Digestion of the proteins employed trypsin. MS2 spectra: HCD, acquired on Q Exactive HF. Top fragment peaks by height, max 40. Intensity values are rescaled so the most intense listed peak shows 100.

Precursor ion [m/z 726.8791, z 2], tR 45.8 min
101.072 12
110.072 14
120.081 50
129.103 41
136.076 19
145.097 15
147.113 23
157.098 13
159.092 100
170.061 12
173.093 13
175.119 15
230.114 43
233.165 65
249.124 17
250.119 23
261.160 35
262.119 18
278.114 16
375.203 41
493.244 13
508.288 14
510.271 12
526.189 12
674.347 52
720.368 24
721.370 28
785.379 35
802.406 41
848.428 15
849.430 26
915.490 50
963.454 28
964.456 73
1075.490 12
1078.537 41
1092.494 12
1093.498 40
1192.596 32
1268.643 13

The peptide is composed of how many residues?
It has 12 residues.

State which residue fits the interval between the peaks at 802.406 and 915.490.
The observed gap, 113.084, agrees with the residue mass of leucine or isoleucine (L/I), 113.084.

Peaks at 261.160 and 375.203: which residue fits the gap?
That is a gap of 114.043, so it matches asparagine (N) (residue mass 114.043).

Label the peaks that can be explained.
m/z 101.072: Imm-Q
m/z 120.081: Imm-F
m/z 129.103: y1-18
m/z 136.076: Imm-Y
m/z 147.113: y1
m/z 233.165: a2
m/z 250.119: internal NY-28
m/z 261.160: b2
m/z 262.119: internal FN
m/z 278.114: internal NY
m/z 375.203: b3
m/z 674.347: y6
m/z 785.379: y7-17
m/z 802.406: y7
m/z 915.490: y8
m/z 1192.596: y10

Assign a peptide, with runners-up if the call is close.
#1 LFNYIQGNNEIK 0.99

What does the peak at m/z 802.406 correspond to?
m/z 802.406 is due to y7, that is, the last 7 residues (QGNNEIK), charge 1+.

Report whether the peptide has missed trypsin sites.
No, none.

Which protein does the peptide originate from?
Heme-binding protein 1 (LOC116289533, A0A6P8HB42, Actinia tenebrosa), residues 172 to 183.

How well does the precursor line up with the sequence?
The theoretical m/z is 726.8777, which gives an error of +1.9 ppm.